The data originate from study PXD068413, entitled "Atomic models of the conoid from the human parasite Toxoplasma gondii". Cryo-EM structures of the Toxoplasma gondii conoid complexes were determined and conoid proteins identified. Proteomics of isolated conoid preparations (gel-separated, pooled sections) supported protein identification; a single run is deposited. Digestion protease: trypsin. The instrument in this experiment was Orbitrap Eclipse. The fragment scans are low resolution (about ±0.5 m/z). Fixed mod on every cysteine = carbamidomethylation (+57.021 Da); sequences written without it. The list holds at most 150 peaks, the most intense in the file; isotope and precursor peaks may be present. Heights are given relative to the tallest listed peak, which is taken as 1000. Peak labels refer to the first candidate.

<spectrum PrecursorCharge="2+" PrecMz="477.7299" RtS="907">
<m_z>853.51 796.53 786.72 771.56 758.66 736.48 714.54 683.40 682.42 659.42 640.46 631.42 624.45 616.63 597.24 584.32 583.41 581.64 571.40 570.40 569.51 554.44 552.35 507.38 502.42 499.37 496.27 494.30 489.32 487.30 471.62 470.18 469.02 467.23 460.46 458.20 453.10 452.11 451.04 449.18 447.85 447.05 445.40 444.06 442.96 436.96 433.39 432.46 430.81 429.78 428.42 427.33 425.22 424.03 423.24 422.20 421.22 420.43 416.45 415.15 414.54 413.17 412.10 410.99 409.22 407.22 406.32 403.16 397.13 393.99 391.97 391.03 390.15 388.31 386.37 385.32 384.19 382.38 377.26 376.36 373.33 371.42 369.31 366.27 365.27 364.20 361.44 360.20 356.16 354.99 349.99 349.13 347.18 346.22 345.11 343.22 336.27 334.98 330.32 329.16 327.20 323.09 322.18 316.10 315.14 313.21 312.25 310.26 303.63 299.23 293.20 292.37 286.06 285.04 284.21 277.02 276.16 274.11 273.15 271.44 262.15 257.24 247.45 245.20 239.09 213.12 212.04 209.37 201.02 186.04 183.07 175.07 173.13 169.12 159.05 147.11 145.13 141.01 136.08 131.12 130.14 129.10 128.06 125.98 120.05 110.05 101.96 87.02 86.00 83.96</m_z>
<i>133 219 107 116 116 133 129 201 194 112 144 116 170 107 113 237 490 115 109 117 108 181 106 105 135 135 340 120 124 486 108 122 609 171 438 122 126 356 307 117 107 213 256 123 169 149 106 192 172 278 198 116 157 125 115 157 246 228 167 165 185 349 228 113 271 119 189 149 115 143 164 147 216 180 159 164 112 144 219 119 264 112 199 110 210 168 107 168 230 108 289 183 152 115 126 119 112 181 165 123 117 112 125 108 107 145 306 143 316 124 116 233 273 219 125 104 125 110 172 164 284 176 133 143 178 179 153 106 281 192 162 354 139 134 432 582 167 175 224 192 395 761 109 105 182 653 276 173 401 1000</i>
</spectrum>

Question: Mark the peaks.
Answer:
147.11 y(1)
262.15 y(2)
409.22 y(3)
496.27 y(4)
583.41 y(5)
682.42 y(6)
853.51 y(8)
159.05 b(2)
273.15 b(3)
129.10 y(1)-H2O
469.02 precursor-H2O 2+
120.05 imm F
584.32 y(5) isotope

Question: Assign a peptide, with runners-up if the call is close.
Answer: TGNVSSFDK (99%)

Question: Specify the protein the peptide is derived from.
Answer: PCI domain-containing protein (TGME49_264060, A0A125YMP5), residues 345 to 353.

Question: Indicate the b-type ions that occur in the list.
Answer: b2 and b3.

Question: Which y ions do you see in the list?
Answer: y1, y2, y3, y4, y5, y6 and y8.

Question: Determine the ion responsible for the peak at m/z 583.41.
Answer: The ion at m/z 583.41 is y(5), corresponding to the last 5 residues (SSFDK), charge 1+.